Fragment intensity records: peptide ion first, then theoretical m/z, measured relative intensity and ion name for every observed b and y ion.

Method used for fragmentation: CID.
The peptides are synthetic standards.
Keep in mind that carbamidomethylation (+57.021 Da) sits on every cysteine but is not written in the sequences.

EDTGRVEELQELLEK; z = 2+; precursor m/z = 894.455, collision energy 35
276.1554 2 y2
346.1245 1 b3
389.2395 4 y3
394.1827 1 b7^2
403.1460 1 b4
501.2793 1 y8^2
502.3235 6 y4
515.2460 1 b9^2
559.2471 2 b5
565.8006 1 y9^2
579.2753 3 b10^2
615.3348 1 y10^2
631.3661 4 y5
643.7966 7 b11^2
658.3155 3 b6
693.3854 1 y11^2
700.3386 6 b12^2
721.8961 2 y12^2
756.8807 2 b13^2
759.4247 4 y6
772.4199 100 y13^2
787.3581 7 b7
821.4020 4 b14^2
829.9334 17 y14^2
872.5088 15 y7
916.4007 5 b8
1001.5513 4 y8
1029.4847 6 b9
1130.5940 2 y9
1157.5433 7 b10
1229.6624 3 y10
1286.5859 11 b11
1385.7634 1 y11
1399.6699 8 b12
1442.7849 1 y12
1512.7540 10 b13
1543.8326 1 y13
1641.7966 6 b14
1658.8595 1 y14

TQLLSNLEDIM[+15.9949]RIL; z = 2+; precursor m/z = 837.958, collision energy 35
245.1860 1 y2
343.1976 13 b3
401.2871 11 y3
456.2816 8 b4
543.3137 5 b5
548.3225 20 y4
610.3212 1 y10^2
657.3566 6 b6
661.4066 13 y5
666.8632 1 y11^2
715.8690 91 b12^2
723.4053 6 y12^2
770.4407 12 b7
772.4111 100 b13^2
776.4335 26 y6
787.4346 2 y13^2
899.4833 11 b8
905.4761 26 y7
1014.5102 7 b9
1018.5601 12 y8
1127.5942 10 b10
1132.6030 17 y9
1219.6351 35 y10
1274.6296 8 b11
1332.7191 14 y11
1430.7308 3 b12
1445.8032 9 y12

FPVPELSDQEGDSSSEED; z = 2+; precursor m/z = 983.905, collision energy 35
344.1969 20 b3
392.1300 24 y3
441.2496 6 b4
479.1620 24 y4
566.1940 24 y5
570.2922 37 b5
653.2261 32 y6
683.3763 45 b6
768.2530 32 y7
770.4083 42 b7
825.2745 58 y8
885.4352 22 b8
954.3171 47 y9
1013.4938 53 b9
1082.3756 13 y10
1142.5364 83 b10
1197.4026 19 y11
1199.5579 31 b11
1284.4346 44 y12
1314.5848 89 b12
1397.5187 45 y13
1401.6168 87 b13
1488.6489 100 b14
1575.6809 31 b15
1623.6140 55 y15
1704.7235 82 b16

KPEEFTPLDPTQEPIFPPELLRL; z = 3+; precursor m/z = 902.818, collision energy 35
257.6892 1 y4^2
288.2030 3 y2
316.1579 1 b5^2
322.2105 1 y5^2
355.1976 1 b3
370.7369 2 y6^2
401.2871 3 y3
415.2082 1 b7^2
419.2633 24 y7^2
484.2402 1 b4
492.7975 8 y8^2
514.3712 5 y4
529.2637 1 b9^2
549.3395 1 y9^2
597.8659 50 y10^2
628.3139 2 b11^2
631.3086 4 b5
643.4138 2 y5
662.3872 5 y11^2
692.3432 6 b12^2
726.4165 3 y12^2
732.3563 18 b6
740.4665 11 y6
756.8644 55 b13^2
805.3909 7 b14^2
825.4667 34 y14^2
829.4091 2 b7
837.5193 100 y7
861.9329 22 b15^2
882.9802 7 y15^2
935.4671 49 b16^2
939.5222 1 y16^2
942.4931 8 b8
983.9935 2 b17^2
984.5877 36 y8
988.0486 19 y17^2
1032.5199 1 b18^2
1038.5724 2 y18^2
1057.5200 27 b9
1097.6718 13 y9
1112.1067 1 y19^2
1153.5831 5 b20^2
1154.5729 3 b10
1176.6279 1 y20^2
1194.7245 50 y10
1210.1252 12 b21^2
1255.6205 5 b11
1289.6757 1 y22^2
1323.7671 6 y11
1383.6791 4 b12
1451.8257 1 y12
1512.7217 20 b13
1552.8734 1 y13
1649.9261 1 y14
1722.8585 2 b15
1764.9530 1 y15
1869.9269 3 b16

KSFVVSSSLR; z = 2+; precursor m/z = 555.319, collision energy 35
175.1190 3 y1
216.1343 6 b2
275.1532 1 y5^2
281.1734 1 b5^2
288.2030 2 y2
324.6874 1 y6^2
324.6894 1 b6^2
363.2027 3 b3
368.2054 1 b7^2
374.2216 1 y7^2
375.2350 4 y3
447.7558 1 y8^2
462.2671 25 y4
462.2711 25 b4
468.2635 1 b9^2
491.2718 1 y9^2
549.2991 32 y5
561.3395 10 b5
648.3675 88 y6
648.3715 88 b6
735.4036 2 b7
747.4359 42 y7
822.4356 1 b8
894.5043 58 y8
935.5197 4 b9
981.5364 100 y9

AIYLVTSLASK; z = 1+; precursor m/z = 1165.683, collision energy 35
348.1918 19 b3
418.2660 25 y4
461.2758 47 b4
505.2980 51 y5
560.3442 54 b5
606.3457 100 y6
661.3920 37 b6
705.4141 38 y7
748.4240 42 b7
818.4982 32 y8
861.5081 28 b8
932.5452 53 b9
981.5615 45 y9
1019.5771 78 b10
1094.6456 2 y10

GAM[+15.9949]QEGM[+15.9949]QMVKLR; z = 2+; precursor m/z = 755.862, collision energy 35
276.1013 2 b3
288.2030 4 y2
404.1598 1 b4
416.2980 14 y3
461.2541 1 y7^2
489.7648 1 y8^2
515.3664 7 y4
533.2025 4 b5
554.2861 1 y9^2
590.2239 1 b6
612.2645 1 b11^2
618.3154 5 y10^2
646.4069 5 y5
668.8065 2 b12^2
691.8331 100 y11^2
727.3516 6 y12^2
737.2593 30 b7
774.4655 4 y6
865.3179 1 b8
921.5009 2 y7
978.5223 18 y8
996.3583 3 b9
1095.4268 7 b10
1107.5649 7 y9
1223.5217 1 b11
1235.6235 4 y10
1336.6058 5 b12
1382.6589 1 y11

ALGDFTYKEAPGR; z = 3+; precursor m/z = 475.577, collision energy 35
165.1002 1 y3^2
175.1190 1 y1
185.1284 5 b2
232.1404 1 y2
242.1499 1 b3
265.1401 1 y5^2
329.1876 3 y6^2
329.1932 3 y3
400.2303 4 y4
410.7192 1 y7^2
461.2431 3 y8^2
504.2453 1 b5
513.2505 1 b9^2
529.2729 1 y5
534.7773 3 y9^2
548.7691 1 b10^2
592.2908 2 y10^2
597.2955 1 b11^2
605.2930 1 b6
620.8015 100 y11^2
625.8062 1 b12^2
657.3679 1 y6
677.3435 4 y12^2
768.3563 1 b7
820.4312 1 y7
896.4512 1 b8
921.4789 1 y8
1025.4939 1 b9
1068.5472 1 y9
1096.5310 1 b10

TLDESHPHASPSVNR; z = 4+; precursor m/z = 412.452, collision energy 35
145.0846 1 y2^2
175.1190 1 y1
194.6188 2 y3^2
215.1390 36 b2
238.1348 1 y4^2
286.6612 100 y5^2
289.1619 22 y2
306.4753 1 b8^3
322.1702 1 y9^3
330.1543 9 b9^3
330.1660 9 b3
330.1772 9 y6^2
342.1534 4 b6^2
359.1649 59 b10^3
365.6957 1 y7^2
388.2303 26 y3
391.5159 18 b11^3
396.8671 21 y11^3
434.2252 8 y8^2
439.8813 5 y12^3
453.5493 1 b13^3
459.2086 10 b4
459.2092 10 b8^2
475.2623 16 y4
482.7516 11 y9^2
491.5637 2 b14^3
494.7278 6 b9^2
538.2438 52 b10^2
546.2406 1 b5
551.2811 2 y10^2
572.3151 28 y5
586.7702 3 b11^2
594.7971 5 y11^2
630.2862 28 b12^2
659.3184 2 y12^2
659.3471 2 y6
679.8204 1 b13^2
683.2995 2 b6
716.8318 1 y13^2
730.3842 1 y7
780.3522 1 b7
867.4431 1 y8
917.4112 1 b8
964.4959 1 y9
988.4483 1 b9
1075.4803 1 b10

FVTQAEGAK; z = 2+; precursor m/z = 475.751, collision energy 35
147.1128 1 y1
202.6106 1 y4^2
218.1499 1 y2
238.1292 1 y5^2
247.1441 28 b2
275.1714 5 y3
302.1585 1 y6^2
348.1918 4 b3
352.6823 11 y7^2
402.2165 1 y8^2
404.2140 4 y4
475.2511 1 y5
547.2875 2 b5
603.3097 8 y6
676.3301 2 b6
704.3574 100 y7
733.3515 1 b7
803.4258 3 y8
804.3887 3 b8

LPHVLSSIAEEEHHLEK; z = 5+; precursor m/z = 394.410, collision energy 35
147.1128 2 y1
176.1043 1 y4^3
195.1234 1 y3^2
211.1441 1 b2
221.7906 2 y5^3
224.1394 2 b4^2
263.6528 2 y4^2
264.8048 2 y6^3
276.1554 1 y2
280.6814 5 b5^2
307.8190 4 y7^3
324.1974 2 b6^2
332.1823 6 y5^2
348.2030 5 b3
350.8332 8 y8^3
367.7134 17 b7^2
374.5122 56 y9^3
389.2395 2 y3
412.2069 5 y10^3
424.2554 29 b8^2
441.2176 4 y11^3
447.2714 8 b4
459.7740 14 b9^2
461.2249 48 y7^2
470.2283 17 y12^3
481.5807 1 b13^3
507.9230 13 y13^3
524.2953 3 b10^2
525.7462 67 y8^2
526.2984 44 y4
527.2670 8 b14^3
540.9458 1 y14^3
560.3555 3 b5
561.2647 100 y9^2
586.6321 1 y15^3
588.8166 1 b11^2
607.9758 1 b16^3
617.8068 10 y10^2
618.9830 3 y16^3
647.3875 2 b6
653.3379 1 b12^2
661.3228 4 y11^2
663.3573 1 y5
704.8388 3 y12^2
734.4196 15 b7
790.3968 1 b14^2
792.3999 1 y6
847.5036 2 b8
918.5407 1 b9
921.4424 1 y7
1047.5834 1 b10

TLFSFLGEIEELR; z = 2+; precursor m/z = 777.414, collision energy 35
288.2030 7 y2
362.2074 4 b3
417.2456 7 y3
423.2218 1 y7^2
449.2395 10 b4
479.7638 3 y8^2
546.2882 15 y4
553.2980 4 y9^2
596.3079 18 b5
659.3723 15 y5
670.3483 100 y11^2
709.3920 18 b6
726.8903 3 y12^2
766.4134 4 b7
788.4149 11 y6
845.4363 81 y7
895.4560 6 b8
958.5204 74 y8
1008.5400 7 b9
1105.5887 28 y9
1137.5826 6 b10
1192.6208 25 y10
1266.6252 5 b11
1339.6892 14 y11
1379.7094 6 b12

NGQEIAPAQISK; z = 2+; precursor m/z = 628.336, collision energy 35
234.1448 11 y2
300.1302 11 b3
322.1923 1 y6^2
347.2289 9 y3
414.2529 3 y8^2
429.1729 28 b4
475.2875 8 y4
478.7742 1 y9^2
542.2569 43 b5
546.3246 10 y5
571.3142 15 y11^2
613.2940 45 b6
643.3774 92 y6
710.3468 1 b7
714.4145 100 y7
781.3839 4 b8
827.4985 49 y8
909.4424 10 b9
956.5411 42 y9
1022.5266 23 b10
1084.5997 1 y10
1109.5586 7 b11

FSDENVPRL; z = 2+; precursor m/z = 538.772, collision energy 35
235.1077 7 b2
288.2030 4 y2
350.1347 4 b3
364.2085 1 y6^2
385.2558 100 y3
421.7220 2 y7^2
465.2380 2 y8^2
473.2249 8 b8^2
479.1772 7 b4
484.3242 15 y4
593.2202 5 b5
598.3671 19 y5
692.2886 27 b6
727.4097 9 y6
789.3414 1 b7
842.4366 28 y7
929.4687 6 y8
945.4424 1 b8